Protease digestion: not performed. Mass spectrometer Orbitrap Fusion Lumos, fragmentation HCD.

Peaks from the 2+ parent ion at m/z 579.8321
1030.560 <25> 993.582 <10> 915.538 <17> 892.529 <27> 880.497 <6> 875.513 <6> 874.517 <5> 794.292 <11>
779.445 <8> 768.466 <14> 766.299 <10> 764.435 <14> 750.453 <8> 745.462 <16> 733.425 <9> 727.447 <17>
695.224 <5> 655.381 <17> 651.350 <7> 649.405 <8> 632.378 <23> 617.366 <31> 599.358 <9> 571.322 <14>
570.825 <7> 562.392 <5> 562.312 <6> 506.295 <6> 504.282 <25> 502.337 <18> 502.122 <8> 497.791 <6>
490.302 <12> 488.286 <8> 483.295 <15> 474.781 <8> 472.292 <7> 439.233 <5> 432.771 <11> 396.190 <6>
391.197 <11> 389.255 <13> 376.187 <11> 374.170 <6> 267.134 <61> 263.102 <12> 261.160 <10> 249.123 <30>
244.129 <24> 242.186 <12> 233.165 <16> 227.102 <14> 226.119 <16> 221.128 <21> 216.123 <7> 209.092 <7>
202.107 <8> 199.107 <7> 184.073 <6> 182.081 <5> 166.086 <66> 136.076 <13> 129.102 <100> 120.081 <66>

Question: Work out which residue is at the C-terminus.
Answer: Phenylalanine, written F.

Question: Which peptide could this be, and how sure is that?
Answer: KDFLKIFTF, 0.99

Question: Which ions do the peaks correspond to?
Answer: 166.09 [y1+]; 120.08 [immonium F]; 267.13 [y2+]; 249.12 [y2-H2O+]; 892.53 [b7+]; 1030.56 [y8+]; 504.28 [b4+]; 244.13 [b2+]; 632.38 [b5+]; 502.34 [int(FLKI)]; 727.45 [b6-H2O+]; 915.54 [y7+]; 655.38 [y5+]; 226.12 [b2-H2O+]; 745.46 [b6+]; 233.17 [int(FL-CO)]; 571.32 [prec-NH3++]; 227.10 [b2-NH3+]; 768.47 [y6+]; 389.26 [int(FLK)]; 263.10 [int(DF)]; 242.19 [int(LK)]; 490.30 [int(KIFT)]; 391.20 [b3+]; 376.19 [int(DFL)]; 261.16 [int(FL)]; 993.58 [b8+]; 488.29 [b8-H2O++]; 750.45 [y6-H2O+]; 570.83 [prec-H2O++]; 396.19 [y3-H2O+]; 374.17 [b3-NH3+]; 874.52 [b7-H2O+]

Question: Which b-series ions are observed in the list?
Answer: b2, b3, b4, b5, b6, b7 and b8.